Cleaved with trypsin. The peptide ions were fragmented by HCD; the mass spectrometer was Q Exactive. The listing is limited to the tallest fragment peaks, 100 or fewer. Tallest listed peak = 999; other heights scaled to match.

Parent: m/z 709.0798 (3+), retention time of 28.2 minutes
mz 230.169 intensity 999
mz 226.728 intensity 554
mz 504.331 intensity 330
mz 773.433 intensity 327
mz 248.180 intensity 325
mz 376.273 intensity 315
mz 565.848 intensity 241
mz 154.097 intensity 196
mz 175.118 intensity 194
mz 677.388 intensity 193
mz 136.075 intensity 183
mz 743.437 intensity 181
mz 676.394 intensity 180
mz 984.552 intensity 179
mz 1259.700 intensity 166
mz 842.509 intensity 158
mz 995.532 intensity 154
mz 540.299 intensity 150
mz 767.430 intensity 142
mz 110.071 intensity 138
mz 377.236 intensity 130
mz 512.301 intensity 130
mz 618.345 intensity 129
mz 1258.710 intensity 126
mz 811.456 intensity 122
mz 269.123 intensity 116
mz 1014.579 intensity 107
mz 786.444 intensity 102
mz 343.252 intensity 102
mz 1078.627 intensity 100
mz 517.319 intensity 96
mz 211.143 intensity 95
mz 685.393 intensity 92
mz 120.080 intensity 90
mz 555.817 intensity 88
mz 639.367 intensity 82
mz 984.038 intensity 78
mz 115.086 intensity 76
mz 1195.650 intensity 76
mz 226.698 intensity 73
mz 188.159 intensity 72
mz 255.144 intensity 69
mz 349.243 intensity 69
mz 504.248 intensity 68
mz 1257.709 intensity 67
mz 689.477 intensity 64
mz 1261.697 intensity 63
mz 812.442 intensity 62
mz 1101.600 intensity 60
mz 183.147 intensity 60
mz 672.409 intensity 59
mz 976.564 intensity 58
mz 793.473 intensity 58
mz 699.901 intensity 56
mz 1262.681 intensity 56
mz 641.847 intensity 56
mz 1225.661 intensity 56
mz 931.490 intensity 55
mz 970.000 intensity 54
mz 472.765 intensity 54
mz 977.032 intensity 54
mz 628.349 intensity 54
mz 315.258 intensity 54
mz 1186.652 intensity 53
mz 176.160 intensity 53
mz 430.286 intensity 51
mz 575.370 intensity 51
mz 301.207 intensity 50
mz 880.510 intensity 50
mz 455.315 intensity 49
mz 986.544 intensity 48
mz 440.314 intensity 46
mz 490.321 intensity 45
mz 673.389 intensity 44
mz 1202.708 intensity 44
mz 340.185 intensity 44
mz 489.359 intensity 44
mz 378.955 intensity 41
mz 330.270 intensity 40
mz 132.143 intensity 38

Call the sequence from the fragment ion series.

The precursor m/z of 709.0798 at charge 3+ translates to a neutral mass of 2124.218 Da.

y series, reading in from the C-terminus, initial value water plus a proton (19.018):
y1 376.273: +357.255 = K(+229.16)
y(n) 504.331: +128.058 = a gap that could be Q, or A + G
y(n) 676.394: +172.063 = a gap that could be D + G
y(n) 773.433: +97.039 = P
From the end of the y ladder to the whole peptide (MH+): 1351.79 = a gap, not read here

b ions: N-terminus first, starting mass one proton (1.007):
b1 377.236: +376.229 = F with the terminal +229.16
b2 540.299: +163.063 = Y
b3 639.367: +99.068 = V
b4 767.430: +128.063 = Q
b5 880.510: +113.080 = L/I
b6 995.532: +115.022 = D

Given the precursor mass, the b ion at 995.532 and the y ion at 773.433 break bonds that are 357.27 apart: K(+229.16)

These singly charged ions give only part of the sequence: [+229.1629]-FYVQLDK[+229.1629]P<172.063><128.058>K[+229.1629]. I and L are not distinguished.

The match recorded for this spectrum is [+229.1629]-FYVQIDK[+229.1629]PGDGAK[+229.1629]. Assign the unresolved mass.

172.063 Da is GD, whose residues add up to 172.048.
128.058 Da is GA, whose residues add up to 128.059.
Its calculated mass is 2124.219 Da, and the precursor gives 2124.218.

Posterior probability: 0.99
Identified fragments: 376.27 y1 | 504.33 y3 | 676.39 y5 | 773.43 y6 | 565.85 y7 2+ | 793.47 y11 2+ | 377.24 b1 | 540.30 b2 | 639.37 b3 | 767.43 b4 | 880.51 b5 | 995.53 b6 | 811.46 b10 2+ | 430.29 y2-NH3 | 349.24 a1 | 512.30 a2 | 120.08 imm F | 136.08 imm Y | 230.17 cleaved tag